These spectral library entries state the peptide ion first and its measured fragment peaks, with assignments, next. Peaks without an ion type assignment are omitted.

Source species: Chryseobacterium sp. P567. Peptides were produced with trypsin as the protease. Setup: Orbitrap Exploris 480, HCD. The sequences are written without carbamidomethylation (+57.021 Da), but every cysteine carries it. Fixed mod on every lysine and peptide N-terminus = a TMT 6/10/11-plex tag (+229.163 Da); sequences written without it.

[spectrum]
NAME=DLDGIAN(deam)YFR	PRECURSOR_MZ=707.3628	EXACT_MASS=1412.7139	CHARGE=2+
# Peak m/z, Relative, label
120.081, 0.297, imm. F
136.076, 0.159, imm. Y
158.092, 0.076, y1-NH3
175.119, 0.380, y1
230.170, 0.401, tag ion
305.161, 0.131, y2-NH3
322.187, 0.051, y2
345.197, 0.222, b1
430.285, 0.037, a2
458.281, 0.077, b2
468.223, 0.038, y3-NH3
485.250, 1.000, y3
573.308, 0.359, b3
582.268, 0.032, y4-H2O
583.251, 0.048, y4-NH3
600.277, 0.139, y4
630.329, 0.218, b4
671.316, 0.034, y5
715.418, 0.112, a5
743.413, 0.211, b5
814.449, 0.152, b6
841.418, 0.270, y7
929.476, 0.495, b7
956.447, 0.049, y8
1069.530, 0.112, y9
1092.542, 0.083, b8
P(correct): 0.99

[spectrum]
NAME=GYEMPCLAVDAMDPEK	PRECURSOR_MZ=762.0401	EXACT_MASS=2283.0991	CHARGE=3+
# Peak m/z, Relative, label
143.118, 0.029, int AV-CO
159.076, 0.021, int DA-CO
171.113, 0.026, int AV
185.128, 0.024, int LA
187.071, 0.017, int DA
215.102, 0.033, int VD
230.096, 0.078, int PC-CO
230.170, 0.110, tag ion
247.074, 0.019, int MD
258.090, 0.099, int PC
286.139, 0.068, int AVD
301.689, 0.135, y3^2
318.111, 0.025, int DAM
371.174, 0.046, int PCL
376.275, 0.223, y1
399.224, 0.014, int LAVD
422.259, 0.014, a2
433.139, 0.019, int DAMD
442.212, 0.044, int PCLA
450.254, 0.024, b2
487.307, 0.014, y2-H2O
505.318, 0.109, y2
551.300, 0.021, a3
579.297, 0.232, b3
584.360, 0.022, y3-H2O
602.370, 1.000, y3
656.307, 0.036, int PCLAVD
682.342, 0.049, a4
692.326, 0.020, b4-H2O
710.337, 0.714, b4
717.397, 0.202, y4
807.389, 0.017, b5
848.436, 0.089, y5
919.475, 0.050, y6
939.425, 0.052, a6
967.419, 0.371, b6
1034.501, 0.095, y7
1052.508, 0.037, a7
1080.504, 0.094, b7
1133.567, 0.028, y8
1151.540, 0.110, b8
1250.606, 0.014, b9
1365.637, 0.023, b10
P(correct): 0.99

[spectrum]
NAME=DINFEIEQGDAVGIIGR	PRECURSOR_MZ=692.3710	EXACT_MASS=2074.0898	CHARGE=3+
# Peak m/z, Relative, label
120.080, 0.374, imm. F
158.092, 0.044, y1-NH3
175.119, 0.103, y1
186.087, 0.027, int QG
215.114, 0.043, y2-NH3
215.139, 0.053, int EI-CO
230.170, 0.067, tag ion
232.140, 0.135, y2
240.098, 0.122, int EQ-H2O
243.134, 0.075, int EI
258.108, 0.033, int EQ
277.118, 0.048, int FE
301.114, 0.054, int QGD
328.197, 0.053, y3-NH3
343.161, 0.023, int GDAV
345.197, 0.094, b1
345.224, 0.134, y3
430.286, 0.035, a2
458.278, 0.121, b2
484.269, 0.046, y10-H2O^2
515.329, 0.434, y5
544.329, 0.025, a3
572.323, 0.523, b3
614.397, 0.191, y6
685.434, 0.303, y7
719.391, 0.409, b4
800.460, 0.120, y8
820.438, 0.136, a5
831.405, 0.035, b5-NH3
848.433, 1.000, b5
857.482, 0.420, y9
933.522, 0.038, a6
961.517, 0.226, b6
967.528, 0.030, y10-H2O
968.516, 0.087, y10-NH3
985.541, 0.181, y10
1090.559, 0.133, b7
1096.572, 0.046, y11-H2O
1114.583, 0.141, y11
1227.666, 0.032, y12
P(correct): 0.99